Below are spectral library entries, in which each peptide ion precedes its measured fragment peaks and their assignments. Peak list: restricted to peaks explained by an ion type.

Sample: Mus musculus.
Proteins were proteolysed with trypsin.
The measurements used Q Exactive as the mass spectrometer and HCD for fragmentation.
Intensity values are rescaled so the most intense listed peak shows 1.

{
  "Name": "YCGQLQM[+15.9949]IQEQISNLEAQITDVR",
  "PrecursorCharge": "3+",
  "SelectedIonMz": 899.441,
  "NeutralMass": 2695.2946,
  "data": [[136.075, 0.276, "imm. Y"], [175.118, 0.263, "y1"], [202.081, 0.137, "internal SN"], [228.134, 0.117, "internal NL"], [239.083, 0.093, "a2"], [240.097, 0.134, "internal QE-18"], [242.149, 0.156, "internal QL"], [258.108, 0.157, "internal QE"], [274.186, 1.000, "y2"], [289.095, 0.147, "internal CGQ"], [386.166, 0.096, "internal QEQ"], [389.216, 0.131, "y3"], [452.155, 0.183, "b4"], [490.259, 0.186, "y4"], [603.343, 0.223, "y5"], [731.398, 0.240, "y6"], [802.434, 0.590, "y7"], [840.330, 0.123, "b7"], [925.425, 0.092, "a8"], [931.477, 0.460, "y8"], [953.414, 0.102, "b8"], [1044.569, 0.189, "y9"], [1158.609, 0.183, "y10"], [1228.596, 0.131, "y11-17"], [1245.626, 0.325, "y11"]]
}
Confidence: 99%